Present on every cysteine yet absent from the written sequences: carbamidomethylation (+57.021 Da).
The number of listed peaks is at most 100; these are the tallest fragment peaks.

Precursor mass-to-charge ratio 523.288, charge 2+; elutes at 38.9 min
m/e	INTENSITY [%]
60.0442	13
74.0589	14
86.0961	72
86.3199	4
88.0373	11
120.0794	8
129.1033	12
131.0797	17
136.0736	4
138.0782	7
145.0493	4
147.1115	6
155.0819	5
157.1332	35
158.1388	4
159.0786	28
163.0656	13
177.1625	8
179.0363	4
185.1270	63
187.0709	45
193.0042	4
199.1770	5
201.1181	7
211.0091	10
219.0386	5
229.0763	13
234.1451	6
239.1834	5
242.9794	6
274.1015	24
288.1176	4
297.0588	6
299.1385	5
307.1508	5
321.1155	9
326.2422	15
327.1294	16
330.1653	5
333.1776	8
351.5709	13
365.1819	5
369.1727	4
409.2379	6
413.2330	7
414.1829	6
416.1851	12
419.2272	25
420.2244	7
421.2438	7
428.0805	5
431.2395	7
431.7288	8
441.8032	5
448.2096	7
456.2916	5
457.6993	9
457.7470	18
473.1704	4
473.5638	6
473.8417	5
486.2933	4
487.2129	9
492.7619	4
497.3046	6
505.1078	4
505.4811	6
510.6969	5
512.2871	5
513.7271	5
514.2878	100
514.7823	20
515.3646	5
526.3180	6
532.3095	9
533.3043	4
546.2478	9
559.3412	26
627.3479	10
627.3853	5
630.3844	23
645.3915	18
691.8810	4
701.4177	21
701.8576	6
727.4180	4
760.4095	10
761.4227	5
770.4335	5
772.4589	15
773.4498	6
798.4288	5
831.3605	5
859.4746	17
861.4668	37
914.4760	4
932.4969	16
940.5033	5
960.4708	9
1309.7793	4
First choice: DASAAAGLLEK
Confidence: probable, 90%
Runners-up: none found
Modified residues: none | Elemental formula: C44H76N12O17 | Calculated monoisotopic mass: 1044.5451 Da | Intensity explained: 30% | Bond coverage: 6 of 10 | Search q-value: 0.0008 | From protein: Ran-binding protein 1-b-like protein (L484_007590, W9RUR3) | Neutral mass: 1044.561 Da | Stretches of unproven order: D1-A2, G7-E10
What each peak is: 147.1115 y1 | 559.3412 y5 | 630.3844 y6 | 701.4177 y7 | 772.4589 y8 | 859.4746 y9 | 187.0709 b2 | 274.1015 b3 | 416.1851 b5 | 487.2129 b6 | 129.1033 y1-H2O | 421.2438 y9-H2O²⁺ | 327.1294 b4-H2O | 159.0786 a2 | 60.0442 S immonium | 86.0961 L/I immonium

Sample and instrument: organism=Morus alba. Conditions of this sample: material: suspension culture cells; extract: total protein, phenol extraction, tryptic digest; time: 24 h. The protease here was trypsin. How were the spectra acquired? On 6550 iFunnel Q-TOF LC/MS, using CID.